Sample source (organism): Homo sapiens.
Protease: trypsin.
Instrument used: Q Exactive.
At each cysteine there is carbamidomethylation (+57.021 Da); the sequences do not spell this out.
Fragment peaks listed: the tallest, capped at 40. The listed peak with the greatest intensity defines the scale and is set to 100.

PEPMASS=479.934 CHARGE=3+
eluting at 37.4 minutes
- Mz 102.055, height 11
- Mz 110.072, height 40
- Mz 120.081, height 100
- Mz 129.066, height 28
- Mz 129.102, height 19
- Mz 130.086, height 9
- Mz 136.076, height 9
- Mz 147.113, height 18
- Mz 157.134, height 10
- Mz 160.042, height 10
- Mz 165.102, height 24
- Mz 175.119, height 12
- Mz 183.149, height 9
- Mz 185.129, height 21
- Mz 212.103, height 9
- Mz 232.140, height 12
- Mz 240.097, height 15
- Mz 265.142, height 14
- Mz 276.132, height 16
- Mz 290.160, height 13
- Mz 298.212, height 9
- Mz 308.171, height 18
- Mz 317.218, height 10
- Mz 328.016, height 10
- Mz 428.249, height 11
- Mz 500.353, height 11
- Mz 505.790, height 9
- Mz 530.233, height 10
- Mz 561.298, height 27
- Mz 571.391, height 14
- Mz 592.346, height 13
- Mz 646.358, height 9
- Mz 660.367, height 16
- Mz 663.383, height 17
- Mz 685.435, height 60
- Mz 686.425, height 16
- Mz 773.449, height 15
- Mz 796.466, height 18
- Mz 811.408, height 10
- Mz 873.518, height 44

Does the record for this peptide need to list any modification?
Nope.

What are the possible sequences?
EQGIHPLAFQGLK
How sure: 0.99

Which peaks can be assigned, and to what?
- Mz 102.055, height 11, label a1
- Mz 110.072, height 40, label immonium H
- Mz 120.081, height 100, label immonium F
- Mz 129.066, height 28, label unknown
- Mz 129.102, height 19, label y1-H2O
- Mz 130.086, height 9, label y1-NH3
- Mz 136.076, height 9, label unknown
- Mz 147.113, height 18, label y1
- Mz 157.134, height 10, label unknown
- Mz 160.042, height 10, label unknown
- Mz 165.102, height 24, label unknown
- Mz 175.119, height 12, label unknown
- Mz 183.149, height 9, label unknown
- Mz 185.129, height 21, label unknown
- Mz 212.103, height 9, label unknown
- Mz 232.140, height 12, label unknown
- Mz 240.097, height 15, label b2-H2O
- Mz 265.142, height 14, label unknown
- Mz 276.132, height 16, label FQ internal
- Mz 290.160, height 13, label unknown
- Mz 298.212, height 9, label unknown
- Mz 308.171, height 18, label GIH internal
- Mz 317.218, height 10, label y3
- Mz 328.016, height 10, label unknown
- Mz 428.249, height 11, label y4-NH3
- Mz 500.353, height 11, label unknown
- Mz 505.790, height 9, label y9²⁺
- Mz 530.233, height 10, label unknown
- Mz 561.298, height 27, label unknown
- Mz 571.391, height 14, label unknown
- Mz 592.346, height 13, label y5
- Mz 646.358, height 9, label y6-NH3
- Mz 660.367, height 16, label unknown
- Mz 663.383, height 17, label y6
- Mz 685.435, height 60, label unknown
- Mz 686.425, height 16, label unknown
- Mz 773.449, height 15, label unknown
- Mz 796.466, height 18, label unknown
- Mz 811.408, height 10, label unknown
- Mz 873.518, height 44, label y8
Apparently also in the isolation window: IALVITDGR, charge 2, m/z 479.29; its peaks: 175.119 y1; 185.129 b2; 232.140 y2; 298.212 b3; 561.298 y5; 660.367 y6; 773.449 y7